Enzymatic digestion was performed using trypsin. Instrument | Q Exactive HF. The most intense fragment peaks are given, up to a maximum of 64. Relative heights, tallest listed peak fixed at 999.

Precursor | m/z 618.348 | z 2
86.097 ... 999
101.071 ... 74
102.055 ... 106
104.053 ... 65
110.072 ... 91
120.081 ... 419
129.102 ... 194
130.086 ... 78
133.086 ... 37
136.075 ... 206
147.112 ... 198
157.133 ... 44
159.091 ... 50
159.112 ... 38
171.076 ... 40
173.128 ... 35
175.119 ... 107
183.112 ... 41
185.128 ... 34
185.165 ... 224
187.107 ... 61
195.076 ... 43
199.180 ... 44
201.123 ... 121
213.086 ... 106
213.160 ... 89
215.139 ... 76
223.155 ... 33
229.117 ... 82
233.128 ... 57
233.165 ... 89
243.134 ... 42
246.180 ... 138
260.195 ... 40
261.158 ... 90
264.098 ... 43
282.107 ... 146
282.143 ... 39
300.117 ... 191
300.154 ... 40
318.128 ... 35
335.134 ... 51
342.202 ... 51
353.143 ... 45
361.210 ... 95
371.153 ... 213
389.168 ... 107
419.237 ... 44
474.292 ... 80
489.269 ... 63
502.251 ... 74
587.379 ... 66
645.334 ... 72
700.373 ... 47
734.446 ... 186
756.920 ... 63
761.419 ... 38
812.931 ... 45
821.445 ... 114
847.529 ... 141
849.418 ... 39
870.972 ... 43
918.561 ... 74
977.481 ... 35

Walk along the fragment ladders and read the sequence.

The 2+ precursor ion, m/z 618.348, has neutral mass 1234.681 Da.

y fragments, read from the C-terminus, starting with one water and one proton (19.018):
y1 147.112: +128.094 = K
y2 246.180: +99.068 = V
y3 361.210: +115.030 = D
y4 474.292: +113.082 = L/I
y5 587.379: +113.087 = L/I
y6 734.446: +147.067 = F
y7 847.529: +113.083 = L/I
y8 918.561: +71.032 = A
Last y -> MH+ (whole peptide): 317.13 = a gap that could be M + W

Starting from a proton (1.007), the b series reads from the N-terminus:
b(n) 318.128: +317.121 = a gap that could be M + W
b(n) 389.168: +71.040 = A
b(n) 502.251: +113.083 = L/I

Putting the steps together: <gap 317.121>ALFLLDVK. This is not a full sequence. I and L are not distinguished.

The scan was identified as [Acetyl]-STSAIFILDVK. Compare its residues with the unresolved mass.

317.121 Da is [Acetyl]-STS, whose residues add up to 317.122.
Its calculated mass is 1234.681 Da, and the precursor gives 1234.681.

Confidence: 0.99
Assigned peaks: y1 (147.112), y2 (246.180), y3 (361.210), y4 (474.292), y5 (587.379), y6 (734.446), y7 (847.529), y8 (918.561), b3 (318.128), b4 (389.168), b5 (502.251), y1-H2O (129.102), y1-NH3 (130.086), b2-H2O (213.086), b3-H2O (300.117), b4-H2O (371.153), a1 (102.055), internal AI-CO (157.133), internal AI (185.128), internal LD-CO (201.123), internal LD (229.117), internal IF-CO (233.165), internal IF (261.158), internal ILD (342.202), internal FILD (489.269), imm. L/I (86.097), imm. F (120.081)